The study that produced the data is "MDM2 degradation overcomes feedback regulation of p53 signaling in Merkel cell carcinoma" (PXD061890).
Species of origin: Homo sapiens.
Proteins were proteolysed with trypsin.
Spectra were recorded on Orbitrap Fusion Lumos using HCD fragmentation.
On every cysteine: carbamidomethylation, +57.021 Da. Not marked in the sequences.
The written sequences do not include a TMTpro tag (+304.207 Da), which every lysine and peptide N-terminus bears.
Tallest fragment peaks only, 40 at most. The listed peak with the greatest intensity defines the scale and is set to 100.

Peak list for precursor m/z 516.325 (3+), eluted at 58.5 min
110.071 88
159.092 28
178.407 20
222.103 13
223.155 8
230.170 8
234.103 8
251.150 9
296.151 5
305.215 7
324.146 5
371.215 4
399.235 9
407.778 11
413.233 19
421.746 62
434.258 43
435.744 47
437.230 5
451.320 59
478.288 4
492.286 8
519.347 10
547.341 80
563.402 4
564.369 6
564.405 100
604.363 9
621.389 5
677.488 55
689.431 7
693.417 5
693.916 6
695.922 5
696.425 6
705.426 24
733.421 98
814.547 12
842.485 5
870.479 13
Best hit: EIWHLLK
Reliability: 99%
Also possible: none
Mods: only the fixed ones; Monoisotopic mass: 1545.9528 Da; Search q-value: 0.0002; Source protein: Inhibitor of nuclear factor kappa-B kinase subunit alpha (CHUK, O15111); Residues: 649-655; Observed mass: 1545.953 Da
Fragment assignments: H immonium at 110.071, W immonium at 159.092, int HL-CO at 223.155, int HL at 251.150, int WH-CO at 296.151, whole tag at 305.215, int WH at 324.146, y4^2 at 407.778, b1 at 434.258, b4^2 at 435.744, int IWH at 437.230, y1 at 451.320, b5^2 at 492.286, a2 at 519.347, b2 at 547.341, y2 at 564.405, y3 at 677.488, a3 at 705.426, b3 at 733.421, y4 at 814.547, a4 at 842.485, b4 at 870.479